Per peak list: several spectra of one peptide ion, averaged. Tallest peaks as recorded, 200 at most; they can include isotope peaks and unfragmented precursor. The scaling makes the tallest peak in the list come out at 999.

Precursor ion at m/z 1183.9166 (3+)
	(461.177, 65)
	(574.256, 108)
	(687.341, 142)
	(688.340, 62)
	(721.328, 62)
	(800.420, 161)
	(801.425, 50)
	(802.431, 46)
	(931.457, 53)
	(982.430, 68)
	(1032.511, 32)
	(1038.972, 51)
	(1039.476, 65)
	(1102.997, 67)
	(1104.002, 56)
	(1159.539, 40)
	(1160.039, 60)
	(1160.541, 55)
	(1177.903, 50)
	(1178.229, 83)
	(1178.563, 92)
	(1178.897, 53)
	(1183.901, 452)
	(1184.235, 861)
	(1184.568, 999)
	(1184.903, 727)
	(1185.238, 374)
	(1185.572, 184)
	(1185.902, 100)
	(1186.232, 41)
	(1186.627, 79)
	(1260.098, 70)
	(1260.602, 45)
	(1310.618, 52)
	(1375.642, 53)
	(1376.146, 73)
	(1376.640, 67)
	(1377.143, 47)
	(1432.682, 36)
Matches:
#1 AC(cam)TGALLIMTSILQLGQSSYLPHPIDNDSYDR - 90%
Chemical formula: C154H245N41O51S2
Calculated mass: 3548.7280 Da
Explained intensity: 82%
Bond coverage: 11 of 31
Matched peaks: 461.177 -> b5 | 574.256 -> b6 | 687.341 -> b7 | 688.340 -> b7 isotope | 721.328 -> y12++ | 800.420 -> b8 | 801.425 -> b8 isotope | 802.431 -> b8 2nd isotope | 931.457 -> b9 | 982.430 -> y17++ | 1032.511 -> b10 | 1038.972 -> y18++ | 1039.476 -> y18++ isotope | 1102.997 -> y19++ | 1159.539 -> y20++ | 1160.039 -> y20++ isotope | 1160.541 -> y20++ 2nd isotope | 1177.903 -> parent-H2O+++ | 1178.229 -> parent-H2O+++ isotope | 1178.563 -> parent-H2O+++ 2nd isotope | 1178.897 -> parent-H2O+++ 3rd isotope | 1183.901 -> parent+++ | 1184.235 -> parent+++ isotope | 1184.568 -> parent+++ 2nd isotope | 1184.903 -> parent+++ 3rd isotope | 1375.642 -> y24++ | 1376.146 -> y24++ isotope | 1376.640 -> y24++ 2nd isotope | 1377.143 -> y24++ 3rd isotope

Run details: The sample was sourced from Zea mays. Precursors were fragmented using CID.